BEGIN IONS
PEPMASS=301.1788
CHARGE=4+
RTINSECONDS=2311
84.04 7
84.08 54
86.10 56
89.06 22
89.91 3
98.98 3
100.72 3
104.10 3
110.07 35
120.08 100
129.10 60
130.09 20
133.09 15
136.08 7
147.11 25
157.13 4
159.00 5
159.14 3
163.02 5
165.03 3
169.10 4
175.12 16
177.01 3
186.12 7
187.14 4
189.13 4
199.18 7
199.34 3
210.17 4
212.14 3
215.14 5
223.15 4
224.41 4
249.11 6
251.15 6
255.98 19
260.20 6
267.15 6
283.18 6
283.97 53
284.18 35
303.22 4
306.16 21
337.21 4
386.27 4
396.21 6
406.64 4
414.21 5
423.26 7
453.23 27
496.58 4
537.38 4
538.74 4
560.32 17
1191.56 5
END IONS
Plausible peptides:
1) GKTELIHYIK	0.99
PTMs: none; Chemical formula: C56H92N14O15; Share of listed intensity explained: 41%; Backbone bonds with an ion: 6 of 9; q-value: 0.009; Protein's organism: Helicobacter pylori; Observed mass: 1200.686 Da
What each peak is:
imm E-H2O: 84.04
imm K-NH3: 84.08
imm L/I: 86.10
imm H: 110.07
y1-H2O: 129.10
y1-NH3: 130.09
imm Y: 136.08
y1: 147.11
b2-NH3: 169.10
b2: 186.12
y2: 260.20
y5^2: 337.21
IHY internal: 414.21
y3: 423.26
y4: 560.32

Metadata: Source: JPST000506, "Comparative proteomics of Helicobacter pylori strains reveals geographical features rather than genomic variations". Sample details: organism: Helicobacter pylori. Cleaved with trypsin.